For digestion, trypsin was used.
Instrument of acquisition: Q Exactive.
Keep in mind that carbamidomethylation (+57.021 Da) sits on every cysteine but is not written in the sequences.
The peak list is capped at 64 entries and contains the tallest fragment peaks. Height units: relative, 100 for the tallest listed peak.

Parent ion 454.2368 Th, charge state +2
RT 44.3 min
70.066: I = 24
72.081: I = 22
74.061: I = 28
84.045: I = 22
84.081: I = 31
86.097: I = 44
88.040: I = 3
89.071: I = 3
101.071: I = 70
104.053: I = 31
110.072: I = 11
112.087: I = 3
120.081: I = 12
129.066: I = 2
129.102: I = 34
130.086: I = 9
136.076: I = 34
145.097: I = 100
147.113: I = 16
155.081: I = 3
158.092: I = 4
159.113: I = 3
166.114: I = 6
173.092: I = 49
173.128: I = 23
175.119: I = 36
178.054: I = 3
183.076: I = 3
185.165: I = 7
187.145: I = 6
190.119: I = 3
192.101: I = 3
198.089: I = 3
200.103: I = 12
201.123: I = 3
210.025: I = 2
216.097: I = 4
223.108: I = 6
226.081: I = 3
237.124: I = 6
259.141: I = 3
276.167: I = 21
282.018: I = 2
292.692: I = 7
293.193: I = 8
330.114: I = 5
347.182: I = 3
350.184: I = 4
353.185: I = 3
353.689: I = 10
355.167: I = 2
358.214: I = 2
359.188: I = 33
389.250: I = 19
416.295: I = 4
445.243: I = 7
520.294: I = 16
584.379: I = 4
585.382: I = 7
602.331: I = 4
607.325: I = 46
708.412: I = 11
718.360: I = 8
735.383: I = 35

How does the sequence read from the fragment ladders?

Neutral mass 906.459 Da (precursor m/z 454.2368, 2+).

y series, C-terminal residue first, counted from water plus a proton (19.018):
y1 175.119: +156.101 = R
y2 276.167: +101.048 = T
y3 389.250: +113.083 = L/I
y4 520.294: +131.044 = M
y5 607.325: +87.031 = S
y6 735.383: +128.058 = Q
From the end of the y ladder to the whole peptide (MH+): 172.08 = a gap that fits A + T (order open)

These steps get as far as <gap 172.08>QSMLTR, leaving the gaps open. I and L are not distinguished.

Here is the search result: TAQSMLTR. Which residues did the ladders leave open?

TA weighs 172.085, for the gap of 172.08.
The whole peptide comes to 906.459 Da, against 906.459 measured.

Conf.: very strong
Fragment assignments: {"a1": 74.061, "imm Q-NH3": 84.045, "imm L/I": 86.097, "imm Q": 101.071, "imm M": 104.053, "imm R-NH3": 112.087, "a2": 145.097, "b2-H2O": 155.081, "y1-NH3": 158.092, "b2": 173.092, "y1": 175.119, "int QS-H2O": 198.089, "int AQ": 200.103, "int QS": 216.097, "y2-NH3": 259.141, "y2": 276.167, "y6-H2O 2+": 359.188, "y3": 389.250, "y4": 520.294, "y5": 607.325, "y6-NH3": 718.360, "y6": 735.383}